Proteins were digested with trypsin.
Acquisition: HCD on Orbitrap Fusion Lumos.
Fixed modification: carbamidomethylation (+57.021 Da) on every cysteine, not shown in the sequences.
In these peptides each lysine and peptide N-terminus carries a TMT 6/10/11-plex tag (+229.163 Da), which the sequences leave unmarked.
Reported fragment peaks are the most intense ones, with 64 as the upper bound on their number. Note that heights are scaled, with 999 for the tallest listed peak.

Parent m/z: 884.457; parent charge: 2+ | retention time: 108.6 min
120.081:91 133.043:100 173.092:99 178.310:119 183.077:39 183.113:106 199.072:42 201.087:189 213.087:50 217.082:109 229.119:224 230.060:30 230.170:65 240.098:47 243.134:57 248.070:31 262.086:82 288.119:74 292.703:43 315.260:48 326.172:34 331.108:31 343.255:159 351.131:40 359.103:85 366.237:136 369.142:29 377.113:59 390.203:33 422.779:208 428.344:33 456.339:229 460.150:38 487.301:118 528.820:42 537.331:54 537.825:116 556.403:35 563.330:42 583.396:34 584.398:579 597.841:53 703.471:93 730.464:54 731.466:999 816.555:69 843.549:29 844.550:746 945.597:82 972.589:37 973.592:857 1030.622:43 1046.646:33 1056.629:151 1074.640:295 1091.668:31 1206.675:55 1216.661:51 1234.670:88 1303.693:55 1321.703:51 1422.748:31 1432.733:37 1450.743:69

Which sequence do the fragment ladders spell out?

The precursor, m/z 884.457 with charge state 2+, has neutral mass 1766.899 Da.

b series | from N-terminus | start H+ (1.007):
b1 343.255: +342.248 = L/I with the terminal +229.16
b2 456.339: +113.084 = L/I
b3 584.398: +128.059 = Q
b4 731.466: +147.068 = F
b5 844.550: +113.084 = L/I
b6 973.592: +129.042 = E
b7 1074.640: +101.048 = T
b8 1234.670: +160.030 = C(+57.02)
b9 1321.703: +87.033 = S
b10 1450.743: +129.040 = E
From the final b ion to the whole peptide (MH+ minus water): 299.15 = a gap, perhaps L/I + W

Reading, N- to C-terminus: LLQFLETCSE[299.15] (unresolved stretches are given as masses). L is written for L/I.

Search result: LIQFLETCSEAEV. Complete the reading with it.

The gap of 299.15 is AEV, calculated 299.148.
Whole peptide: calculated 1766.896 Da, measured 1766.899.

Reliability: 99%
Peak assignments: 120.081 imm F | 133.043 imm C(cam) | 173.092 internal-EA-CO | 183.077 internal-EA-H2O | 199.072 internal-SE-H2O | 201.087 internal-EA | 217.082 internal-SE | 229.119 y2-H2O | 230.060 internal-CS-H2O | 230.170 intact tag | 243.134 internal-LE | 248.070 internal-CS | 262.086 internal-TC | 288.119 internal-SEA | 315.260 a1 | 343.255 b1 | 359.103 internal-CSE-H2O | 377.113 internal-CSE | 390.203 internal-FLE | 428.344 a2 | 456.339 b2 | 556.403 a3 | 584.398 b3 | 703.471 a4 | 731.466 b4 | 816.555 a5 | 844.550 b5 | 945.597 a6 | 973.592 b6 | 1046.646 a7 | 1056.629 b7-H2O | 1074.640 b7 | 1206.675 a8 | 1216.661 b8-H2O | 1234.670 b8 | 1303.693 b9-H2O | 1321.703 b9 | 1422.748 a10 | 1432.733 b10-H2O | 1450.743 b10